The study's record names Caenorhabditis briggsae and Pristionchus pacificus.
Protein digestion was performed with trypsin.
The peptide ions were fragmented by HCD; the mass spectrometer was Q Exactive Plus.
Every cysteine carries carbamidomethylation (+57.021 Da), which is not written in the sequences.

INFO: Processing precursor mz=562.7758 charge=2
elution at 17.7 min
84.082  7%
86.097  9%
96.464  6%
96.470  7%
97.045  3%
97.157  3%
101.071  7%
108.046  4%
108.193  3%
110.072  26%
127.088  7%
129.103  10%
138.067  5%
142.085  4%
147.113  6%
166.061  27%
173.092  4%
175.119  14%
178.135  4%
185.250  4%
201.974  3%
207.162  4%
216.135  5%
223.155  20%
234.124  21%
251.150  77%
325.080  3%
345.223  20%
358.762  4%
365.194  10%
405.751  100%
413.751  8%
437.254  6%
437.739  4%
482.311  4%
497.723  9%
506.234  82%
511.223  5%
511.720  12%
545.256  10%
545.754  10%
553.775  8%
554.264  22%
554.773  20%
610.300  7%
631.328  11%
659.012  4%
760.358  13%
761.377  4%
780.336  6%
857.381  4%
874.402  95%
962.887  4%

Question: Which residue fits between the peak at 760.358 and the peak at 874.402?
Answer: The separation is 114.044, consistent with asparagine (N) at residue mass 114.043.

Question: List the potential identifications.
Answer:
1. LHNENGDLGR: 0.99

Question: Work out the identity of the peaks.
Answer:
immonium L/I	86.10
immonium H	110.07
y1	175.12
a2	223.16
b2	251.15
y3	345.22
b3	365.19
y9-NH3²⁺	497.72
y9²⁺	506.23
p-H2O²⁺	553.78
p-NH3²⁺	554.26
y7	760.36
y8-NH3	857.38
y8	874.40